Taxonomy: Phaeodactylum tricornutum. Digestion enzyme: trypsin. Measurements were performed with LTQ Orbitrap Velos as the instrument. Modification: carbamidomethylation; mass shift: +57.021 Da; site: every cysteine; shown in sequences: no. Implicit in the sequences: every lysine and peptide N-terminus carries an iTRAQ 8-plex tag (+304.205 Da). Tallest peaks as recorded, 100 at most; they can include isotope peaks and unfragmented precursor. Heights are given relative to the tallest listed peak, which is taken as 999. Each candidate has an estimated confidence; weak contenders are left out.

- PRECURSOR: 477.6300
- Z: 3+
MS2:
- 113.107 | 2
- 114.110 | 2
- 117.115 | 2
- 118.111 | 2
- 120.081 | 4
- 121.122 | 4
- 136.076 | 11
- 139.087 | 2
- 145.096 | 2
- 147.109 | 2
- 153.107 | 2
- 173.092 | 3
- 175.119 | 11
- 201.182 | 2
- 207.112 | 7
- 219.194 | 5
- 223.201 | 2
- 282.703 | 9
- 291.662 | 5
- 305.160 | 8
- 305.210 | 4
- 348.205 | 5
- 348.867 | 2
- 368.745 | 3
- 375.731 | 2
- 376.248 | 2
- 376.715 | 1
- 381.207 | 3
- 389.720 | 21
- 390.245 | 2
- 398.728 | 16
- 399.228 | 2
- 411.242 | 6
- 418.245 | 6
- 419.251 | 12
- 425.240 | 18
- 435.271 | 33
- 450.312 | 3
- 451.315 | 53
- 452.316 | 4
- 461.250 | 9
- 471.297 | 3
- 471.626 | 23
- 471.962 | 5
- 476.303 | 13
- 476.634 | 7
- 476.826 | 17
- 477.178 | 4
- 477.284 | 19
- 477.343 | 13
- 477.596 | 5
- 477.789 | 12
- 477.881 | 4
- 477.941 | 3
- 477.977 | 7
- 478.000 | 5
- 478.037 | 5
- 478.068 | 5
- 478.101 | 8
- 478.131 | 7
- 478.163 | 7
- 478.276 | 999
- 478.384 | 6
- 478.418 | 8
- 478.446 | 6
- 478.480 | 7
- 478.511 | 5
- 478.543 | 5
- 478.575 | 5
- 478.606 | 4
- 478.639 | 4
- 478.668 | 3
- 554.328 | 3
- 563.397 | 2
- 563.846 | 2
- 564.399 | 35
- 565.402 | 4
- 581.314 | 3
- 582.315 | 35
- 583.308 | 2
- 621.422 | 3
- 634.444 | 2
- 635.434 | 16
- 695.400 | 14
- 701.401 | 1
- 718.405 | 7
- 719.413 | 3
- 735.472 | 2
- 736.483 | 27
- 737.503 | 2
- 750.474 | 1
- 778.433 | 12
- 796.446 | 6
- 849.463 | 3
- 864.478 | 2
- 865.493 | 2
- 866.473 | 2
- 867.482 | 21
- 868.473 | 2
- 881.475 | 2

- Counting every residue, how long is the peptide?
  7 residues long.

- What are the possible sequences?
  NYLTALK
Probability correct: 99%

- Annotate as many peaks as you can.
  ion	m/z
y1	451.315
y2	564.399
b2	582.315
y4	736.483
parent-H2O 3+	471.626
b5	867.482
y3	635.434
b3	695.400
b1	419.251
b4-H2O	778.433
imm(Y)	136.076
y2 2+	282.703
b4	796.446
parent-H2O 3+ iso1	471.962
cleaved tag	305.210
y1 iso1	452.316
y2 iso1	565.402
tag reporter	121.122
internal TA	173.092
y4 2+	368.745
tag reporter	113.107
tag reporter	114.110
tag reporter	118.111
tag reporter	117.115
internal TA-CO	145.096

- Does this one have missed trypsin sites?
  None present.

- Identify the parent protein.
  Cation-transporting P-type ATPase N-terminal domain-containing protein (PHATRDRAFT_23629, B7GCD8), residues 938 to 944.

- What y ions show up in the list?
  y1, y2, y3 and y4.